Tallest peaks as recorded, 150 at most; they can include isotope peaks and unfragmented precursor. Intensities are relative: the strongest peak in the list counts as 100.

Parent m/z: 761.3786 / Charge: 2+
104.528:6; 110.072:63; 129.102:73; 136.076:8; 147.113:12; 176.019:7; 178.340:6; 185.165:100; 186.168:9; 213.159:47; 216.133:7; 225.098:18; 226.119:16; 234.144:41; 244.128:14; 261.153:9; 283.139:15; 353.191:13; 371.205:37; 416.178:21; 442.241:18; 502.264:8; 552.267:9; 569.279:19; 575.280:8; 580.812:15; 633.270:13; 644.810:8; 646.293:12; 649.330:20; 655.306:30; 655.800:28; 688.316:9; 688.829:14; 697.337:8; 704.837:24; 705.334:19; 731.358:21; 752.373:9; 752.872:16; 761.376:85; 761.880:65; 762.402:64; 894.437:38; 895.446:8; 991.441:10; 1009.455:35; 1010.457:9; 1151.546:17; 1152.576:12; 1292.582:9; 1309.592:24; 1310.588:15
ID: IVGDKDYSTTAHSK, secure
Error: -2.9 ppm
Explained intensity: 79%
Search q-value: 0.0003
Observed mass: 1520.743 Da
Ions assigned: 110.07 imm. H; 129.10 y1-H2O; 136.08 imm. Y; 147.11 y1; 185.17 a2; 186.17 a2 isotope; 213.16 b2; 216.13 y2-H2O; 225.10 int. HS; 234.14 y2; 244.13 int. DK; 353.19 y3-H2O; 371.21 y3; 416.18 int. GDKD; 442.24 y4; 569.28 y10^2+; 644.81 b12^2+; 646.29 y12-H2O^2+; 655.31 y12^2+; 688.32 b13^2+; 704.84 y13^2+; 705.33 y13^2+ isotope; 731.36 y7; 752.37 precursor-H2O^2+; 752.87 precursor-NH3^2+; 761.38 precursor^2+; 761.88 precursor^2+ isotope; 894.44 y8; 895.45 y8 isotope; 991.44 y9-H2O; 1009.46 y9; 1010.46 y9 isotope; 1151.55 b11; 1292.58 y12-NH3; 1309.59 y12; 1310.59 y12 isotope

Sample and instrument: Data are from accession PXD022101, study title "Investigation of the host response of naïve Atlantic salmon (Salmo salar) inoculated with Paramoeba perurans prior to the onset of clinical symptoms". Source species: Salmo salar. Experimental condition: material: blood serum. The protein sample was treated with trypsin for digestion. Instrument: Q Exactive; fragmentation: HCD.